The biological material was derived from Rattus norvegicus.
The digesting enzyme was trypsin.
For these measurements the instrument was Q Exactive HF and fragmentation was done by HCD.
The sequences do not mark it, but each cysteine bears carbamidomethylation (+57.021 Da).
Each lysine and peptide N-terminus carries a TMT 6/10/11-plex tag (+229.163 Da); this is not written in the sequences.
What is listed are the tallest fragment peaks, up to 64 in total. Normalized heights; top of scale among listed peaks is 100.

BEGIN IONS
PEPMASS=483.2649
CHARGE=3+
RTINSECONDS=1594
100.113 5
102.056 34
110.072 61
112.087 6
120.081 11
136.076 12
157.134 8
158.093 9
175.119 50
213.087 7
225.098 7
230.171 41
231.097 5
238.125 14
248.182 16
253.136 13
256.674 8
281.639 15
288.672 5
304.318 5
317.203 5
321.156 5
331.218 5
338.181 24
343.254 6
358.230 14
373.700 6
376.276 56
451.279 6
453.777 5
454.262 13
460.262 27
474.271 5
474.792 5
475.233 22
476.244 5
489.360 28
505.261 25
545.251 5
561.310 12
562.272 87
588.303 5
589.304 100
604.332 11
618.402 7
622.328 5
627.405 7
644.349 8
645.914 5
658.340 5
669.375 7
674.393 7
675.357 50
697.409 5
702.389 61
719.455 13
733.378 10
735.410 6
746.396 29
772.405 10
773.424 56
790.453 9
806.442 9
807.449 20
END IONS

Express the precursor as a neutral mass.
(m/z − 1.00728) × 3 = 1446.773 Da.

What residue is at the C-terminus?
Arginine (R)

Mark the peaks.
589.304 -> b3; 562.272 -> y4; 702.389 -> b4; 110.072 -> H immonium; 773.424 -> b5; 175.119 -> y1; 675.357 -> y5; 230.171 -> intact tag; 102.056 -> E immonium; 746.396 -> y6; 460.262 -> b2; 338.181 -> y2; 281.639 -> y4^2; 238.125 -> y3^2; 561.310 -> a3; 136.076 -> Y immonium; 158.093 -> y1-NH3; 674.393 -> a4; 225.098 -> internal-SH; 373.700 -> y6^2; 112.087 -> R-NH3 immonium; 321.156 -> y2-NH3; 545.251 -> y4-NH3; 331.218 -> b1

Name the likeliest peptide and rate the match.
TEELALSHYR (99%)

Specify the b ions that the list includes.
b1, b2, b3, b4 and b5.

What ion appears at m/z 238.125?
Assignment for m/z 238.125: y3^2, i.e. the last 3 residues (HYR), charge 2+.

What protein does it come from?
Spermatogenesis-defective protein 39 homolog (Vipas39, Q5PQN6), residues 217 to 226 (other genes whose proteins hold it: 1).